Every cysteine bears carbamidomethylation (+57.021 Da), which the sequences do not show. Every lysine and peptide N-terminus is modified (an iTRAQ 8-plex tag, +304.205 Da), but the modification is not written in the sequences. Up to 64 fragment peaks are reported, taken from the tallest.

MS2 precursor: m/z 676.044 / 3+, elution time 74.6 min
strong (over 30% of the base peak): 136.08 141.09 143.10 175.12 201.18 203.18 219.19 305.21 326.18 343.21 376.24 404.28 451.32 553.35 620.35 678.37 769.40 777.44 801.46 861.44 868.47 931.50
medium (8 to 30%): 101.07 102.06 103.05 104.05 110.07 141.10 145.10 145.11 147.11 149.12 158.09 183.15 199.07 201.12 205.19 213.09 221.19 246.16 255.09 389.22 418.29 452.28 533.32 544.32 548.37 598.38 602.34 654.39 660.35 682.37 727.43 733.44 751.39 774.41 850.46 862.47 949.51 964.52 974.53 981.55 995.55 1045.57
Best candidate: VYDSVLALSTEVQAAR
Confidence: secure
Matched intensity: 32% | Precursor neutral mass: 2025.110 Da | Residues whose order the peaks leave open: Y2-D3, T10-E11, V12-A14
Fragment matches:
immonium Q 101.07
immonium E 102.06
immonium Y 136.08
y1-NH3 158.09
y1 175.12
y2 246.16
b1 404.28
y5 544.32
y12-H2O²⁺ 620.35
b3 682.37
b4-H2O 751.39
b4 769.40
y7 774.41
b5-H2O 850.46
y8 861.44
b5 868.47
y9 974.53
b6 981.55
y10 1045.57
Apparently also in the isolation window: VESLESLYFTPIPAR, 3+, precursor 676.04. Ions: y3 343.21, b2 533.32, y5 553.35, y6 654.39, b4 733.44, y7 801.46, b6 949.51, y8 964.52

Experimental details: Sample organism: Homo sapiens. Experimental condition: material: uterosacral ligament connective tissue. Digestion enzyme: trypsin. The spectra were recorded on Q Exactive.